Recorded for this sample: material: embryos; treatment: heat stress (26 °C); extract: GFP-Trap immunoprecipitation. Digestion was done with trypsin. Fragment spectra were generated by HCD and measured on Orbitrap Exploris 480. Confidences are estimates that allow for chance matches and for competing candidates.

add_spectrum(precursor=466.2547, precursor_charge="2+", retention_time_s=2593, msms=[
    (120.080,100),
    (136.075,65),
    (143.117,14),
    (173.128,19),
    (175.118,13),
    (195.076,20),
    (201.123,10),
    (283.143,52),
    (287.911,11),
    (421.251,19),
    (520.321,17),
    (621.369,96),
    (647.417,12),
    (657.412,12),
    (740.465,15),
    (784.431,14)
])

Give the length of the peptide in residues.
Its length is 7 residues.

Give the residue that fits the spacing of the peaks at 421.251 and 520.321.
Measured gap 99.070 versus residue mass 99.068: a match to valine (V).

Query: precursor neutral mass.
Take the m/z, subtract 1.00728, multiply what remains by 2, and you get 930.495 Da.

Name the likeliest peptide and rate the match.
#1 FYTVVFR | high

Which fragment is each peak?
y1 175.118
y3 421.251
y4 520.321
y5 621.369
y6 784.431
a2 283.143
int. TV-CO 173.128
int. TV 201.123
immonium F 120.080
immonium Y 136.075

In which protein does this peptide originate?
VWFA domain-containing protein (ints-6, B7WN63), residues 172 to 178.